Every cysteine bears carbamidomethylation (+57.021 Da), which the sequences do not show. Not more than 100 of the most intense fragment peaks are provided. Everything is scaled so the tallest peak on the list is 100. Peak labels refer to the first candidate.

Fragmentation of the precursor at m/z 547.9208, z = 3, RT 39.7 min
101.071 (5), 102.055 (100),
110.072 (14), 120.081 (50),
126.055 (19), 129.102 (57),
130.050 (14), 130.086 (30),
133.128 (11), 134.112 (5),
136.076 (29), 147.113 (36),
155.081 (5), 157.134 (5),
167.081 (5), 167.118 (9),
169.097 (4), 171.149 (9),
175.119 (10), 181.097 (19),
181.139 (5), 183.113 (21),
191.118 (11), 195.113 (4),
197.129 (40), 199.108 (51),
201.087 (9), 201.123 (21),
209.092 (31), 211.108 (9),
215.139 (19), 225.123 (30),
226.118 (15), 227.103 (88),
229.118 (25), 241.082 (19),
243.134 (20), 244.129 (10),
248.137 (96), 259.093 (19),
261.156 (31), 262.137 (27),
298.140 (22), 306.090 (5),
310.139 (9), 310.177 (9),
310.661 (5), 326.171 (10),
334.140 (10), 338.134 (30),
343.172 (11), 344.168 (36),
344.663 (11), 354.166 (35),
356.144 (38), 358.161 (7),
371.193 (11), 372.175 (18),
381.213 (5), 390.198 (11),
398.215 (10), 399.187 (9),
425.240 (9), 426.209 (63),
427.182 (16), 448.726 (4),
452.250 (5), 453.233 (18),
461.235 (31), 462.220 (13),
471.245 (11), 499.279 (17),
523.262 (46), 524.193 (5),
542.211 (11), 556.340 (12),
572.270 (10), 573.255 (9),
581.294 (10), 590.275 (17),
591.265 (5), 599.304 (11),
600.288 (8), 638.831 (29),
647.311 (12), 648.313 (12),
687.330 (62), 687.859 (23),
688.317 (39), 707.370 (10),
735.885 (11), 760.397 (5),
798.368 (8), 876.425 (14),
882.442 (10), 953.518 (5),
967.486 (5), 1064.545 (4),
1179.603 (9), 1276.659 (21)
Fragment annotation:
102.055 a1
129.102 y1-H2O
130.086 y1-NH3
147.113 y1
215.139 a2
225.123 b2-H2O
243.134 b2
244.129 y2-NH3
261.156 y2
298.140 int PEA
326.171 int VEP
338.134 int EPE-H2O
344.168 y6²⁺
354.166 b3-H2O
356.144 int EPE
358.161 int EVE
372.175 b3
390.198 y3
427.182 int EPEA
453.233 b4-H2O
461.235 y4
471.245 b4
572.270 y5-H2O
573.255 y5-NH3
590.275 y5
600.288 b5
687.330 y6
798.368 y7-H2O
Leading candidate: Q(deam)LEVEPEEPEAENK, almost certain, 99%
PTMs: deamidation on Q1; Error: -0.7 ppm; Cleavages seen: 10 of 13; Protein: Lon protease homolog, mitochondrial (LONP1, P36776); Position in protein: 219-232

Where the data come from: Sampled organism(s): Homo sapiens. Recorded for this sample: material: T lymphocyte nuclei; extract: TiO2 phosphopeptide enrichment; silac mix: resting vs IL-2 stimulated 5 min. Proteins were cut into peptides with trypsin. Precursors were fragmented using HCD.